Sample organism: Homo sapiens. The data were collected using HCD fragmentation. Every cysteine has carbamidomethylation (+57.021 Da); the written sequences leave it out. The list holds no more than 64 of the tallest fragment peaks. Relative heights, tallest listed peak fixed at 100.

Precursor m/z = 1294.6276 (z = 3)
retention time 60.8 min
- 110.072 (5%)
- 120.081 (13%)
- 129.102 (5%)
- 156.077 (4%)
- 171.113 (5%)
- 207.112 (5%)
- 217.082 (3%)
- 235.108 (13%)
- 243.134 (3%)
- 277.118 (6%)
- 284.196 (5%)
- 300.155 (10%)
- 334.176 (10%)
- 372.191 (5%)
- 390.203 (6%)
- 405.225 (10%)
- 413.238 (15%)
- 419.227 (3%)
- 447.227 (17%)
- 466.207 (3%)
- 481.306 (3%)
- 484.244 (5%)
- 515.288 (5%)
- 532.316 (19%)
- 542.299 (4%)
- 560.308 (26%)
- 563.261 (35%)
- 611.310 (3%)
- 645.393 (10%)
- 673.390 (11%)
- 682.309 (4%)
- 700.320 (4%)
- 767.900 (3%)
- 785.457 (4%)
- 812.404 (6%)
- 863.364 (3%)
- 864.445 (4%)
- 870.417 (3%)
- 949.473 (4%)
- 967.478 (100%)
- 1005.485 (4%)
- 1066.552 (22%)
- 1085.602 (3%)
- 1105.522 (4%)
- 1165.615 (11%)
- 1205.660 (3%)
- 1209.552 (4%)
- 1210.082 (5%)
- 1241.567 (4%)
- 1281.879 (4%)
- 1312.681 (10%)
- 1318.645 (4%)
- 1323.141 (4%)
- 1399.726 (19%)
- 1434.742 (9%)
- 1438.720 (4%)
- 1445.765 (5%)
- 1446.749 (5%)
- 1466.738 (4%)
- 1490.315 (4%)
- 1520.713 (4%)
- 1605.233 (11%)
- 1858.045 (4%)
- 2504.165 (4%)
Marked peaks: 156.077 (y1+), 466.207 (y3+), 563.261 (y4+), 700.320 (y5+), 870.417 (y7+), 967.478 (y8+), 484.244 (y8++), 1066.552 (y9+), 1165.615 (y10+), 1312.681 (y11+), 1399.726 (y12+), 1323.141 (y25++), 171.113 (b2+), 284.196 (b3+), 413.238 (b4+), 560.308 (b5+), 673.390 (b6+), 1520.713 (b14+), 542.299 (b5-H2O+), 532.316 (a5+), 645.393 (a6+), 207.112 (SF-CO internal), 217.082 (SE internal), 235.108 (SF internal), 243.134 (IE internal), 277.118 (EF internal), 300.155 (GIE internal), 334.176 (VSF internal), 372.191 (IEF-H2O internal), 390.203 (IEF internal), 405.225 (PGIH internal), 447.227 (GIEF internal), 110.072 (imm(H)), 120.081 (imm(F))
Best hit: LGIEFISEDTMLNGPSGSTDFGNVSFVVPGIHPYFH selected as M+1, 0.85
PTMs: none
Molecular formula: C178H258N42O54S
Calculated monoisotopic mass: 3879.8454 Da
Share of listed intensity explained: 76%
Backbone bonds with an ion: 17 of 35
From protein: Xaa-Arg dipeptidase (PM20D2, Q8IYS1)
Organism: Homo sapiens
Observed mass: 3880.861 Da (M+1 peak)
Order not fixed by the main ion series: L1-G2, S7-M11, L12-G14, P15-V24, G30-I31, Y34-F35